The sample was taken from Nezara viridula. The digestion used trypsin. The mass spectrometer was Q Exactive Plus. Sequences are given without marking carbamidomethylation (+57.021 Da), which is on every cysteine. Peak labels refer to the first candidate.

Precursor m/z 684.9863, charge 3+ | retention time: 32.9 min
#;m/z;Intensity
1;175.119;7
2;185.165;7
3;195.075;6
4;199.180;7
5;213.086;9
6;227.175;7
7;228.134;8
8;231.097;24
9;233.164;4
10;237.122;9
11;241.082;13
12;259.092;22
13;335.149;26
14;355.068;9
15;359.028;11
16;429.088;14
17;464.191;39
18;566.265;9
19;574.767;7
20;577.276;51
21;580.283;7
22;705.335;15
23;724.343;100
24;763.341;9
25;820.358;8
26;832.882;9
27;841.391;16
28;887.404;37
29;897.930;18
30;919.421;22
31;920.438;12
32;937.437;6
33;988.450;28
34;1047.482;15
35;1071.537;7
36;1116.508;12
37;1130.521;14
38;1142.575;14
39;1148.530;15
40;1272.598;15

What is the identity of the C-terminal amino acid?
The residue is arginine (R).

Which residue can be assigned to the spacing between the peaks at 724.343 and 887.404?
The separation is 163.061, consistent with tyrosine (Y) at residue mass 163.063.

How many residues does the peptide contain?
The peptide is 17 residues long.

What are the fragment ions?
mz,ion
175.12,y1
228.13,int. LN
231.10,a2
241.08,b2-H2O
259.09,b2
335.15,y2
464.19,y3
574.77,b11-H2O++
577.28,y4
705.34,y11++
724.34,y5
763.34,b7-H2O
820.36,b8-H2O
832.88,y14-NH3++
841.39,y14++
887.40,y6
897.93,y15++
919.42,b9-H2O
937.44,b9
988.45,y7
1047.48,b10-H2O
1116.51,y8
1148.53,b11-H2O
1272.60,y10

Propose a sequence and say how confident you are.
EELNSAHGVQTYFIECR (99%)